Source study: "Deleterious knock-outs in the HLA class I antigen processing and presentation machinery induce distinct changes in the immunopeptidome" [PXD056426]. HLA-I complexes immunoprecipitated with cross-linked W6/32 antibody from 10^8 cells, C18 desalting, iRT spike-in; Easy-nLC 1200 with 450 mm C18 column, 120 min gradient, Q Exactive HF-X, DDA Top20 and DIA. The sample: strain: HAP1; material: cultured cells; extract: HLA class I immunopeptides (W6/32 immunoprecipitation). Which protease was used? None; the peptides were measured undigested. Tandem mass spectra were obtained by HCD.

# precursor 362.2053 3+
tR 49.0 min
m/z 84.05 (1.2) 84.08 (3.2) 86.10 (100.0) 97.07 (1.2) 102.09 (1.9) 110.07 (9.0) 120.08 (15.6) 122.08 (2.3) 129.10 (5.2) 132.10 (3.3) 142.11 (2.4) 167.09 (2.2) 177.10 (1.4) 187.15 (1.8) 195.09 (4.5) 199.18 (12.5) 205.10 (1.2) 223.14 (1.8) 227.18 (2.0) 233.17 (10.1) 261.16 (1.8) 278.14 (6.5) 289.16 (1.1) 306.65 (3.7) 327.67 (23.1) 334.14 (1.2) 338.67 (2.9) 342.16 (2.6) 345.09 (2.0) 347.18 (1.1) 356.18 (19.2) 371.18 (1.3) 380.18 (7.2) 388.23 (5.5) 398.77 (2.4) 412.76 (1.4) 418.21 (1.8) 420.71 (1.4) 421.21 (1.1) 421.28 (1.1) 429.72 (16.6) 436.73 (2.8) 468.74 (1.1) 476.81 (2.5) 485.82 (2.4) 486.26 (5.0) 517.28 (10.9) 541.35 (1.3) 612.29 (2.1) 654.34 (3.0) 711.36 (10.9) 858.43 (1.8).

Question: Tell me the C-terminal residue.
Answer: Valine (V).

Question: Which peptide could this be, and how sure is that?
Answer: ILFGHENRV
Reliability: almost certain

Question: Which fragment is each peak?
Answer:
* 388.23 = y(3) +NRV
* 517.28 = y(4) +E
* 654.34 = y(5) +H
* 327.67 = y(5)^2+
* 711.36 = y(6) +G
* 356.18 = y(6)^2+
* 858.43 = y(7) +F
* 429.72 = y(7)^2+
* 486.26 = y(8)^2+ +L
* 227.18 = b(2) +IL
* 347.18 = y(6)-H2O^2+
* 420.71 = y(7)-H2O^2+
* 421.21 = y(7)-NH3^2+
* 199.18 = a(2)
* 167.09 = internal GH-CO
* 177.10 = internal FG-CO
* 195.09 = internal GH
* 205.10 = internal FG
* 233.17 = internal LF-CO
* 261.16 = internal LF
* 342.16 = internal FGH
* 84.05 = imm(E-H2O)
* 86.10 = imm(L/I)
* 110.07 = imm(H)
* 120.08 = imm(F)

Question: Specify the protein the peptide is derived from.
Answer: Guanine nucleotide-binding protein subunit beta-5 (GNB5, O14775), residues 362 to 370.

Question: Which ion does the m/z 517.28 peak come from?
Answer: At m/z 517.28 the ion is y(4), which denotes the last 4 residues (ENRV), charge 1+.

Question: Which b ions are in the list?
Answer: b2.

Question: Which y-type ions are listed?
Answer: y3, y4, y5, y6, y7 and y8.